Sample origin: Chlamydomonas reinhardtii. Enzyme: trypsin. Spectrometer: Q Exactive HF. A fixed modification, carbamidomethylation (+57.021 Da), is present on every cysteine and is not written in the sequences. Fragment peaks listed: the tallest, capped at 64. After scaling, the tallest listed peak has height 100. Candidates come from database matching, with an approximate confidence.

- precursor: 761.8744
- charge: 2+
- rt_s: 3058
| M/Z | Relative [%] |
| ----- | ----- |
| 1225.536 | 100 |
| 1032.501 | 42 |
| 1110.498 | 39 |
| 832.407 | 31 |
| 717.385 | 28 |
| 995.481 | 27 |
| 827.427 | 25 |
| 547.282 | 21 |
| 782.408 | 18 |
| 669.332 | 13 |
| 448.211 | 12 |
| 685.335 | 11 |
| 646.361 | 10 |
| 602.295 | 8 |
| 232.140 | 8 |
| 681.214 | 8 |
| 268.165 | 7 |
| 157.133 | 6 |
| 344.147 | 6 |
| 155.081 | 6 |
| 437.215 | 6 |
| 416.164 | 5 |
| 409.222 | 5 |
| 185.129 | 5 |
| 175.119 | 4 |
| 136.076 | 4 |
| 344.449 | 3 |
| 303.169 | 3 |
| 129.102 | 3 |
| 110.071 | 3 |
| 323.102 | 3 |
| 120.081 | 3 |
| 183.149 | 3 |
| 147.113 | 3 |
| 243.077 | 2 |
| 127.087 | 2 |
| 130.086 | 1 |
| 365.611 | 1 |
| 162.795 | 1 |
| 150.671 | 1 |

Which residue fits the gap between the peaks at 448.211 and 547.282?
With a residue mass of 99.068, valine (V) matches the gap of 99.071.

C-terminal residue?
R (arginine).

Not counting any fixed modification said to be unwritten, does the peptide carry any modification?
No.

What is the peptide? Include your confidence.
ALLDDYDAVVTDGR
Certainty: 0.99

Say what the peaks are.
136.076 Y immonium
157.133 a2
175.119 y1
185.129 b2
232.140 y2
344.147 int LDD
448.211 y4
547.282 y5
646.361 y6
717.385 y7
832.407 y8
995.481 y9
1110.498 y10
1225.536 y11

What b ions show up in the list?
b2.

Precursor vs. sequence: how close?
Calc. m/z 761.8728, error +2.1 ppm.

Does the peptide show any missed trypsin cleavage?
No missed sites.